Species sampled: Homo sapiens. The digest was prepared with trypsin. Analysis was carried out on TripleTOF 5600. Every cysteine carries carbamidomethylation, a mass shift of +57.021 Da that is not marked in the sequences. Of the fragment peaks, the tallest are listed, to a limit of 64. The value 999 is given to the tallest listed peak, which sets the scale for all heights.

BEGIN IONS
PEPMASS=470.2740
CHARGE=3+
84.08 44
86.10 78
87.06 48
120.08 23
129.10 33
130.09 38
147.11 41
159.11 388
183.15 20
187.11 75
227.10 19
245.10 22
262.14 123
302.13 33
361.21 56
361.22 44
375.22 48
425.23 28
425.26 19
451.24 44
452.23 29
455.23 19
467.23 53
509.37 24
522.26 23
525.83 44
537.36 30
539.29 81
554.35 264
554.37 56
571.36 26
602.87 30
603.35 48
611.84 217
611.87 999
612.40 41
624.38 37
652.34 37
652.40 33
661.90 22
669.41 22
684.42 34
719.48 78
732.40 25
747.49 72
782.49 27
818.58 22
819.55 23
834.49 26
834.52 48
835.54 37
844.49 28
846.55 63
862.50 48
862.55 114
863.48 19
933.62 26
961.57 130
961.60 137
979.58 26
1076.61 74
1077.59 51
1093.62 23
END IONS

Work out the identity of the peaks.
147.11: y1+, 262.14: y2+, 361.21: y3+, 684.42: y6+, 525.83: y9++, 554.35: y10++, 611.87: y11++, 187.11: b2+, 302.13: b3+, 129.10: y1-H2O+, 603.35: y11-NH3++, 652.40: y12-H2O++, 159.11: a2+, 84.08: imm(K-NH3), 86.10: imm(L/I)

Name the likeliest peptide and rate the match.
1. SVDGPIRLPIVDK (confidence 99%)

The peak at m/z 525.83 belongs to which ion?
Peak at m/z 525.83, assigned y9++: the last 9 residues (PIRLPIVDK), charge 2+.

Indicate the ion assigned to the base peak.
For m/z 611.87, the assignment is y11++: the last 11 residues (DGPIRLPIVDK), charge 2+.

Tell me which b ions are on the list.
b2 and b3.

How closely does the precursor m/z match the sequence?
Theoretical m/z 470.2768; mass error -5.9 ppm.